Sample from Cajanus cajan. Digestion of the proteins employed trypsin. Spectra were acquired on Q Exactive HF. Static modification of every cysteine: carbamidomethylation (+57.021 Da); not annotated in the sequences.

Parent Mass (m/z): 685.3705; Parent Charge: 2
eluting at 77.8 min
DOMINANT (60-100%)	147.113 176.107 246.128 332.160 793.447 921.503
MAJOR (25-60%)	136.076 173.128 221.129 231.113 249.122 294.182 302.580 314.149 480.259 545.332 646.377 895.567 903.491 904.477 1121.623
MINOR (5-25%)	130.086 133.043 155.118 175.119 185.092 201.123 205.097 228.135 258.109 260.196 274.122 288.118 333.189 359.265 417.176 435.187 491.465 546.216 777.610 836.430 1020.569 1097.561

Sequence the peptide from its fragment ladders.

The neutral mass is 1368.726 Da for the 2+ precursor at m/z 685.3705.

y-ion series, C-terminus onward, starting at 19.018 (water plus a proton):
y1 147.113: +128.095 = K
y2 260.196: +113.083 = L/I
y3 359.265: +99.069 = V
y? 545.332: +186.067 = a gap that may be W, or A + D, or E + G (this step gives no order)
y? 646.377: +101.045 = T
y? 793.447: +147.070 = F
y? 921.503: +128.056 = Q
y? 1020.569: +99.066 = V
y? 1121.623: +101.054 = T
Beyond the last y ion, up to the whole peptide (MH+): 248.11 = a gap that may be F + T (this step gives no order)

From these steps alone: <248.11>TVQFT<186.067>VLK. Each L may be isoleucine.

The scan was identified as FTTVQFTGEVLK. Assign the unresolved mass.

FT accounts for the 248.11 gap (calc. 248.116).
GE accounts for the 186.067 gap (calc. 186.064).
Calculated mass 1368.729 Da; observed 1368.726 Da.

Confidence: secure
Peak identities:
130.086 → y1-NH3
147.113 → y1
173.128 → int TV-CO
201.123 → int TV
221.129 → a2
228.135 → int VQ
231.113 → b2-H2O
249.122 → b2
260.196 → y2
288.118 → int TGE
332.160 → b3-H2O
359.265 → y3
435.187 → int FTGE
545.332 → y5
646.377 → y6
793.447 → y7
903.491 → y8-H2O
904.477 → y8-NH3
921.503 → y8
1020.569 → y9
1121.623 → y10